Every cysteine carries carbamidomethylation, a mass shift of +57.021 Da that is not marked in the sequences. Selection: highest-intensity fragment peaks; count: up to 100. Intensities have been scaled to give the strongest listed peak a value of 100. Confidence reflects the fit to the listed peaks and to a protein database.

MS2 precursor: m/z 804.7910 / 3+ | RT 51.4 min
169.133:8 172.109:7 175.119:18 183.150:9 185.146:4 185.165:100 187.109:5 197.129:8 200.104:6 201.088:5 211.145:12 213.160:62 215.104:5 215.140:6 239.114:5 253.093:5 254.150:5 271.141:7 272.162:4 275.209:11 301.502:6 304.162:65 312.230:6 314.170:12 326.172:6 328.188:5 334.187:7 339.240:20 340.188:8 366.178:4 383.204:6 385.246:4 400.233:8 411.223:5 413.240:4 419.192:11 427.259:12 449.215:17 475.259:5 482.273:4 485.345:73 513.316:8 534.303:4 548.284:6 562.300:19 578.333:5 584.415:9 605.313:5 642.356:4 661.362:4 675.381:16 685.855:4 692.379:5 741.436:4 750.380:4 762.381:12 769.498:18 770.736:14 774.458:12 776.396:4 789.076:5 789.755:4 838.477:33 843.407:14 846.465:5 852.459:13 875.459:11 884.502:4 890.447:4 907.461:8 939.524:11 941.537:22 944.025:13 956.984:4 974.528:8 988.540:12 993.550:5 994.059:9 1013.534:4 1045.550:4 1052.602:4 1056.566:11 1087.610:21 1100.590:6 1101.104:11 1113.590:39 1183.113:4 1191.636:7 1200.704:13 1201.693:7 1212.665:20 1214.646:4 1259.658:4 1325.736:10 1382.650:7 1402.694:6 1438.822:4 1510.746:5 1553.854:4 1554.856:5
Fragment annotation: [(275.21, "y(2) +KK"), (485.35, "y(4) +PL"), (584.42, "y(5) +V"), (769.50, "y(7) +GQ"), (385.25, "y(7) 2+"), (884.50, "y(8) +D"), (941.54, "y(9) +G"), (1056.57, "y(10) +N(deam)"), (1113.59, "y(11) +G"), (1212.67, "y(12) +V"), (1325.74, "y(13) +I"), (1438.82, "y(14) +I"), (1553.85, "y(15) +D"), (944.03, "y(18) 2+ +PVH"), (993.55, "y(19) 2+ +V"), (1100.59, "y(21) 2+ +VD"), (213.16, "b(2) +IV"), (312.23, "b(3) +V"), (427.26, "b(4) +D"), (974.53, "b(9)"), (1087.61, "b(10) +I"), (1200.70, "b(11) +I"), (548.28, "y(11)-H2O 2+"), (185.17, "a(2)"), (169.13, "int. VP-CO"), (183.15, "int. PL-CO"), (187.11, "int. VD-CO"), (197.13, "int. VP"), (211.15, "int. PL"), (215.10, "int. VD"), (253.09, "int. HD"), (314.17, "int. VVD"), (334.19, "int. PVH"), (339.24, "int. PLK"), (366.18, "int. HDI"), (411.22, "int. VDVP"), (413.24, "int. VVDV"), (449.22, "int. PVHD"), (562.30, "int. PVHDI"), (675.38, "int. PVHDII"), (994.06, "y(19) 2+ 13C"), (1554.86, "y(15) 13C")]
Best candidate: IVVDVPVHDIIVGN(deam)GDGQVPLKK, 0.99
Formula: C109H182N28O33 | Calculated monoisotopic mass: 2411.3424 Da | Share of listed intensity explained: 58% | Bond coverage: 16 of 22 | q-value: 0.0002 | Stretches of unproven order: I1-V2, P6-H8, G17-Q18, P20-L21

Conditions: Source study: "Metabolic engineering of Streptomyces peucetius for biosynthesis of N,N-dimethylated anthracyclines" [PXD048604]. Organism: Streptomyces peucetius subsp. caesius. Cleavage enzyme: trypsin. The peptide ions were fragmented by HCD; the mass spectrometer was Q Exactive HF.